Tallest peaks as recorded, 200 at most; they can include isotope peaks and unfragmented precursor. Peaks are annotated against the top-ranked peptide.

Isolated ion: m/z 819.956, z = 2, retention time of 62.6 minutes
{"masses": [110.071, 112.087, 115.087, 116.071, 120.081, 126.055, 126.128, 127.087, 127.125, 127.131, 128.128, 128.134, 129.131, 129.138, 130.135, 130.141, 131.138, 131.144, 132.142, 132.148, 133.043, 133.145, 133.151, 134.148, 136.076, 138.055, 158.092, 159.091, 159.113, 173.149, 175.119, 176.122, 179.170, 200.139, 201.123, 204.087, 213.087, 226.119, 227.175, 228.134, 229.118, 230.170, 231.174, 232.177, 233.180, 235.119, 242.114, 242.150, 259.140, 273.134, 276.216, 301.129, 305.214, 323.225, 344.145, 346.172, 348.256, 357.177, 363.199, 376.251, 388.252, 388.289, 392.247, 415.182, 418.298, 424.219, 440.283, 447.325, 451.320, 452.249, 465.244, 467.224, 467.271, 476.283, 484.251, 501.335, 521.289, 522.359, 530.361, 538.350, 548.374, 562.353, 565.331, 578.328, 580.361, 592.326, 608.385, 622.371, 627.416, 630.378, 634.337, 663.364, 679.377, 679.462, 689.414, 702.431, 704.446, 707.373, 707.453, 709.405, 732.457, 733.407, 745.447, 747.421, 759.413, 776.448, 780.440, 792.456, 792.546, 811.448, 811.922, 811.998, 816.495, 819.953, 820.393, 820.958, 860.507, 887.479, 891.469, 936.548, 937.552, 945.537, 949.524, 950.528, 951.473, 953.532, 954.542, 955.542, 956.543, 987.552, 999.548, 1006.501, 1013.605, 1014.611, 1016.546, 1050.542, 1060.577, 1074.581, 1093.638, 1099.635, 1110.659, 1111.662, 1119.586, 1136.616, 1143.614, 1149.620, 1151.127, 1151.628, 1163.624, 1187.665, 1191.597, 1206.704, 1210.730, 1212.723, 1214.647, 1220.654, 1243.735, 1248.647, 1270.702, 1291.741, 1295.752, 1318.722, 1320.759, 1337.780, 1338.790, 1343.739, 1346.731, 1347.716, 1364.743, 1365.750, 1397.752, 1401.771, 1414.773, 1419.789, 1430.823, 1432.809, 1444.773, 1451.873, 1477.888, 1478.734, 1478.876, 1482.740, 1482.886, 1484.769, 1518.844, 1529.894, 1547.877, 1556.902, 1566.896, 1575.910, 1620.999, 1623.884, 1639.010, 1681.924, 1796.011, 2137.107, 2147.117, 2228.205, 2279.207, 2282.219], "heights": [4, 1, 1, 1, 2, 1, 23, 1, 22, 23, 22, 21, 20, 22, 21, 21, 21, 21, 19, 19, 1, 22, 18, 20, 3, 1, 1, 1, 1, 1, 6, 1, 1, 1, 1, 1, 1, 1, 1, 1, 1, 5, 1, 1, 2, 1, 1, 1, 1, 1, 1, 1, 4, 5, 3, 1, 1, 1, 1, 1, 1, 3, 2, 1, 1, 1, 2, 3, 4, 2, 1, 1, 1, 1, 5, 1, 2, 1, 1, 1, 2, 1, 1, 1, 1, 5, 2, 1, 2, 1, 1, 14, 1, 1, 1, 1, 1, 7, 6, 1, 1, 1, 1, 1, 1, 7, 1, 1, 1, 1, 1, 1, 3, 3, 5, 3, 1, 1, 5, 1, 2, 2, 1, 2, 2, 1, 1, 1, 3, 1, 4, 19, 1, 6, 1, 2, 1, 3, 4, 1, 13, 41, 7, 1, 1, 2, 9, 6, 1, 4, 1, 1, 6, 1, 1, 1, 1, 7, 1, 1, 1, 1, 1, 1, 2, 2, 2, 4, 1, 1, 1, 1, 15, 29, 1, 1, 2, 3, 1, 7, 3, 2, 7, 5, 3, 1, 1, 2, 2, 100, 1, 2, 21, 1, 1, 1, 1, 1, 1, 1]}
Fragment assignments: 175.119 y1 | 363.199 y3 | 476.283 y4 | 745.447 y7 | 816.495 y8 | 945.537 y9 | 1074.581 y10 | 1187.665 y11 | 452.249 b1 | 565.331 b2 | 951.473 b6 | 1050.542 b7 | 1163.624 b8 | 158.092 y1-NH3 | 259.140 y2-NH3 | 346.172 y3-NH3 | 501.335 b2-CH4SO | 630.378 b3-CH4SO | 887.479 b6-CH4SO | 1099.635 b8-CH4SO | 1212.723 b9-CH4SO | 811.448 p-NH3++ | 819.953 p++ | 112.087 immonium R-NH3 | 305.214 cleaved tag | 126.128 reporter | 127.125 reporter | 127.131 reporter | 128.128 reporter | 128.134 reporter | 129.131 reporter | 129.138 reporter | 130.135 reporter | 130.141 reporter | 131.138 reporter | 131.144 reporter | 132.142 reporter | 132.148 reporter | 133.145 reporter | 133.151 reporter | 134.148 reporter | 176.122 y1 iso1
Leading candidate: (tmtpro)-M(ox)IEEAGVIISTR
Reliability: good
Elemental formula: C64[13C]7H124N16[15N]2O23S
Matched intensity: 42%
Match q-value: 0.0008
Measured neutral mass: 1637.897 Da
Order not shown by the fragments: S10-T11
Apparently also in the isolation window: (tmtpro)-SEAALDDLQVPPK(tmtpro)PPDR/3 at m/z 819.46, with 484.251 y4 | 521.289 b2 | 592.326 b3 | 663.364 b4 | 776.448 b5 | 891.469 b6 | 1006.501 b7 | 1013.605 y6 | 1110.659 y7 | 1119.586 b8 | 1337.780 y9

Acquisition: Sample organism: Rattus norvegicus. Digestion was done with trypsin. The experiment used Q Exactive HF as its mass spectrometer.